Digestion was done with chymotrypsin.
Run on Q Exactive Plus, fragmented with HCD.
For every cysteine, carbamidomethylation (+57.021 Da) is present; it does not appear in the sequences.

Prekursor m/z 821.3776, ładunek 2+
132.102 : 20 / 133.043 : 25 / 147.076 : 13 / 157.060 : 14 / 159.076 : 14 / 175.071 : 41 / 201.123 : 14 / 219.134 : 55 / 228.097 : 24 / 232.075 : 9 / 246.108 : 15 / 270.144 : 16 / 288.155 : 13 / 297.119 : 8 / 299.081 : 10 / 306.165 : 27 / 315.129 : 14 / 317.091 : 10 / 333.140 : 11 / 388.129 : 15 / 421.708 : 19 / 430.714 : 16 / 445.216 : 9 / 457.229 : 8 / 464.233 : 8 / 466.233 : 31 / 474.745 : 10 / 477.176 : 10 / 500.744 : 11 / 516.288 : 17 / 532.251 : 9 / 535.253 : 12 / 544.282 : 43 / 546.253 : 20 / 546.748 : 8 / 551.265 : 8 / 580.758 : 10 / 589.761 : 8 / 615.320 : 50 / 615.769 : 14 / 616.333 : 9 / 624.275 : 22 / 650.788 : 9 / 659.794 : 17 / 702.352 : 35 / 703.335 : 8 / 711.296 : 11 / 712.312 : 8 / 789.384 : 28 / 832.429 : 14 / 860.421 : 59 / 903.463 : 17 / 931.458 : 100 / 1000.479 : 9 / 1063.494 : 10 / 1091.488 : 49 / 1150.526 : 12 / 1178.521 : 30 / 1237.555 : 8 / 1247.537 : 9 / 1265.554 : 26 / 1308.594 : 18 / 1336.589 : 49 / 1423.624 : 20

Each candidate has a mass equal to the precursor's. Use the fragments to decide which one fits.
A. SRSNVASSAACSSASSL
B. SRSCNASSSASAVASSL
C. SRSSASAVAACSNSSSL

Chosen: A (SRSNVASSAACSSASSL). Matched b and y ions: 23 for A, 7 for B and 6 for C.

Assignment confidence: 99%
Explained peaks: y(1) at 132.102, y(2) at 219.134, y(3) at 306.165, y(5) at 464.233, y(6) at 551.265, y(7) at 711.296, b(4) at 445.216, b(5) at 544.282, b(6) at 615.320, b(7) at 702.352, b(8) at 789.384, b(9) at 860.421, b(9)²⁺ at 430.714, b(10) at 931.458, b(10)²⁺ at 466.233, b(11) at 1091.488, b(11)²⁺ at 546.253, b(12) at 1178.521, b(12)²⁺ at 589.761, b(13) at 1265.554, b(14) at 1336.589, b(15) at 1423.624, b(15)²⁺ at 712.312, y(2)-H2O at 201.123, y(3)-H2O at 288.155, b(9)-H2O²⁺ at 421.708, b(10)-H2O²⁺ at 457.229, b(12)-H2O²⁺ at 580.758, b(13)-H2O at 1247.537, b(13)-H2O²⁺ at 624.275, b(14)-H2O²⁺ at 659.794, a(5) at 516.288, a(9) at 832.429, a(10) at 903.463, a(11) at 1063.494, a(12) at 1150.526, a(13) at 1237.555, a(14) at 1308.594, SS-CO internal at 147.076, SS-H2O internal at 157.060, AS internal at 159.076, SS internal at 175.071, ASS-H2O internal at 228.097, AC internal at 232.075, ASS internal at 246.108, SSAS internal at 333.140, imm. C(cam) at 133.043